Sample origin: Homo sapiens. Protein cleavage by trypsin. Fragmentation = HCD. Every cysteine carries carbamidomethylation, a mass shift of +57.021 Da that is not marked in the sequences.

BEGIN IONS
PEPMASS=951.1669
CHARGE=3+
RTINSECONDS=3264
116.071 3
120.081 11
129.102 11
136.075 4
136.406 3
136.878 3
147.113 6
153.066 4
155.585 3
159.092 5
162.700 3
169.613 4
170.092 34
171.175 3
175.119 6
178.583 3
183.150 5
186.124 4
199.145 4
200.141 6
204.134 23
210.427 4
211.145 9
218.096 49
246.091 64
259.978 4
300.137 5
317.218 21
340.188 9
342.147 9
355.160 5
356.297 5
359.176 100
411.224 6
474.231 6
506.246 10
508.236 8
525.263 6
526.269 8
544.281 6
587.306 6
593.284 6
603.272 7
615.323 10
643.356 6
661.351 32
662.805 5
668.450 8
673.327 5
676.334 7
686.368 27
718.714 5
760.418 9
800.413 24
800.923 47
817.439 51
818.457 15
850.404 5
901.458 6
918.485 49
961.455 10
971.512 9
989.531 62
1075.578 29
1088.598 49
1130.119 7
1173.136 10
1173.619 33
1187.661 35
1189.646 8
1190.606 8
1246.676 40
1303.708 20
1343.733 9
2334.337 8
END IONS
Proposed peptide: NMLFSGTNIAAGKAMGVVVATGVNTEIGK picked at isotope +1
Estimated probability: 70%
Also possible: NMLFSGTN[+0.9840]IAAGKAMGVVVATGVNTEIGK [20%]
Precursor neutral mass: 2850.479 Da (M+1 peak)
Fragment ions for the leading candidate: y1 147.113, y2 204.134, y3 317.218, y6 661.351, y7 760.418, y8 817.439, y9 918.485, y10 989.531, y11 1088.598, y12 1187.661, y14 1343.733, y25++ 1173.136, y26++ 1246.676, b2 246.091, b3 359.176, b4 506.246, b5 593.284, y1-H2O 129.102, y2-H2O 186.124, y8-NH3 800.413, y9-NH3 901.458, y10-H2O 971.512, b3-NH3 342.147, b9-NH3 961.455, a2 218.096, internal-VV 199.145, internal-KA 200.141, Imm-F 120.081